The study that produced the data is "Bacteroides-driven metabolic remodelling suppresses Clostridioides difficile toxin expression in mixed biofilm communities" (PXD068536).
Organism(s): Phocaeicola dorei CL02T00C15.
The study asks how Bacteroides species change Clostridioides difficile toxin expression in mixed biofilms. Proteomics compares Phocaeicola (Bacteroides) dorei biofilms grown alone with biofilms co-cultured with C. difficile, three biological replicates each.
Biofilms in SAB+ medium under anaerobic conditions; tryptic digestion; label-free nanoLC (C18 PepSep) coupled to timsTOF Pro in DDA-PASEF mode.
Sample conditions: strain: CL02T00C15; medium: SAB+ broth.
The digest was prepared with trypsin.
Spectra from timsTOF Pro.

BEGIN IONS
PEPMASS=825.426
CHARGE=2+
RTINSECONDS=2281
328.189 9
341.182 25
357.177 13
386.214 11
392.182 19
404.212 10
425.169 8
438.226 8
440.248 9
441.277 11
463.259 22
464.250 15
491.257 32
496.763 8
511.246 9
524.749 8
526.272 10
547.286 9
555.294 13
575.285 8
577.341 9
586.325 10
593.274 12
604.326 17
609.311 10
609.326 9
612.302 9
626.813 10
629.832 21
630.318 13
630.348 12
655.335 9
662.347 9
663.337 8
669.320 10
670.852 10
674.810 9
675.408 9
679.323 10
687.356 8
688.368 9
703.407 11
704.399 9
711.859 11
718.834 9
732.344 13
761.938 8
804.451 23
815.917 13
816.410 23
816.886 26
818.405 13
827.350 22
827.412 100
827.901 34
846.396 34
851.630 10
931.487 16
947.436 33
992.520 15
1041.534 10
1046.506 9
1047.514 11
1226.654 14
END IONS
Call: YIDVLVTPSDEDRK
Confidence: 99%
Mods: none
Formula: C72H116N18O26
Theoretical neutral mass: 1648.8308 Da
Share of listed intensity explained: 32%
Cleavages seen: 7 of 13
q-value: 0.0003
Source protein: Peptidylprolyl isomerase (CE91St7_28720, A0A076IK43)
Protein positions: 262-275
Measured neutral mass: 1648.837 Da
Residues whose order the peaks leave open: Y1-I2, P8-D10, E11-K14
Fragment matches:
* 328.19 = int(IDV)
* 392.18 = b3
* 463.26 = a4
* 491.26 = b4
* 547.29 = y4
* 586.33 = b5-H2O
* 604.33 = b5
* 629.83 = y11^2
* 675.41 = a6
* 687.36 = y12^2
* 703.41 = b6
* 804.45 = b7
* 816.41 = precursor-H2O^2
* 846.40 = y7
* 947.44 = y8
* 1046.51 = y9
* 1047.51 = y9 iso1